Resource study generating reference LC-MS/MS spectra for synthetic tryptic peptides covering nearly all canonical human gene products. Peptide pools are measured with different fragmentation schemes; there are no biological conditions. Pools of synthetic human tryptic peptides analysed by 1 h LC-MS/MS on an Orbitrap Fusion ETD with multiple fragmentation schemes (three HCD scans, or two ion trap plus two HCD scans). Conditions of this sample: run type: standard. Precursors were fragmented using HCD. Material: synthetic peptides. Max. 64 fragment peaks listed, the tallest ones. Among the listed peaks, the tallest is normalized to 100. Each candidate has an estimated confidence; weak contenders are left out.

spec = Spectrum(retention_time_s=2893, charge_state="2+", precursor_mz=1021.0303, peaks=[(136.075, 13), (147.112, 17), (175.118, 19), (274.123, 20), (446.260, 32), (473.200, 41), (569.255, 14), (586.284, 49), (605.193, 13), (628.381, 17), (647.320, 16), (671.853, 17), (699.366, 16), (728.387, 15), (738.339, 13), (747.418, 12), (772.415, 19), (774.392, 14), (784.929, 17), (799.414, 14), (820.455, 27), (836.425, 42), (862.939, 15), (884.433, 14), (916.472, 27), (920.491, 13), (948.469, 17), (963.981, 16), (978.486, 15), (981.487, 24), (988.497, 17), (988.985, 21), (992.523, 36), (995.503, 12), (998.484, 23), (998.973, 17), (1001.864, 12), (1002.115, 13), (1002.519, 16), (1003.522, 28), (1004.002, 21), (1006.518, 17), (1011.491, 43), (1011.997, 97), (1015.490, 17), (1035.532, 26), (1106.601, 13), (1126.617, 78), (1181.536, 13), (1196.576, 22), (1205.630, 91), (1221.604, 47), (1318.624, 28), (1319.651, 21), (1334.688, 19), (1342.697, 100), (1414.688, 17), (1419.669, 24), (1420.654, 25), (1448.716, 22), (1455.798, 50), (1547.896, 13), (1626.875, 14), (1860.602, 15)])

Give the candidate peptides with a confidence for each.
NSAEAIIHGLSSLTAC(cam)QLR
Reliability: 0.99

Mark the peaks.
y1 +R 175.118; y5 647.320; y9 1035.532; y11 +GL 1205.630; y12 +H 1342.697; y12 2+ 671.853; y13 +I 1455.798; y13 2+ 728.387; y14 2+ +I 784.929; y15 2+ +A 820.455; y17 2+ +AE 920.491; b5 473.200; b6 +I 586.284; b7 +I 699.366; b8 +H 836.425; b10 +GL 1006.518; b6-NH3 569.255; b15-NH3 1448.716

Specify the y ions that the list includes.
y1, y5, y9, y11, y12, y13, y14, y15 and y17.

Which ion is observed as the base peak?
m/z 1342.697 represents y12, namely the last 12 residues (HGLSSLTACQLR), charge 1+.